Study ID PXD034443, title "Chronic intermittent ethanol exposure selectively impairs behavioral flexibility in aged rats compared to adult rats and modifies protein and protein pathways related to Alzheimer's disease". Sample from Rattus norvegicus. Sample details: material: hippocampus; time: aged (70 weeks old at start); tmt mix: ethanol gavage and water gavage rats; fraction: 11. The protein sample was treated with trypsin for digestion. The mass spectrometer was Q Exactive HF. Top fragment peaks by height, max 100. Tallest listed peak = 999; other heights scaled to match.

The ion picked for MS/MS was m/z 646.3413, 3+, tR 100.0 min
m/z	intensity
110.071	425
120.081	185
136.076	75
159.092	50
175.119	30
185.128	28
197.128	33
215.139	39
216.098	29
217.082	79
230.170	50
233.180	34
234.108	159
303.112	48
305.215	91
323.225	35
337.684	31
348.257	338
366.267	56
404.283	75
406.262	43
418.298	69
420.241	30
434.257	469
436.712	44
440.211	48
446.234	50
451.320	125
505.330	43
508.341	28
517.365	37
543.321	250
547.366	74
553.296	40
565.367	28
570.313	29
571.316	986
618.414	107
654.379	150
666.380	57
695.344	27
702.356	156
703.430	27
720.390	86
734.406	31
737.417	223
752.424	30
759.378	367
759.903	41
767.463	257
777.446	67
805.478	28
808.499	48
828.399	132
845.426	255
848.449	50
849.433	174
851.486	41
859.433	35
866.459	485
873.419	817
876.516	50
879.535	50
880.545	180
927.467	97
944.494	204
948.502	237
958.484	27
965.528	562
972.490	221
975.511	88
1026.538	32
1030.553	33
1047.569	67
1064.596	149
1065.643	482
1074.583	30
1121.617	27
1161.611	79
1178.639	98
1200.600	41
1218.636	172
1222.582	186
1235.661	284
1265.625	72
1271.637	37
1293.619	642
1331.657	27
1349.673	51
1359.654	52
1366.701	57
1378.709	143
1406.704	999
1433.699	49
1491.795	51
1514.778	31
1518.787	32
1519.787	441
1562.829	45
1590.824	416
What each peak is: none made
Plausible peptides: no confident match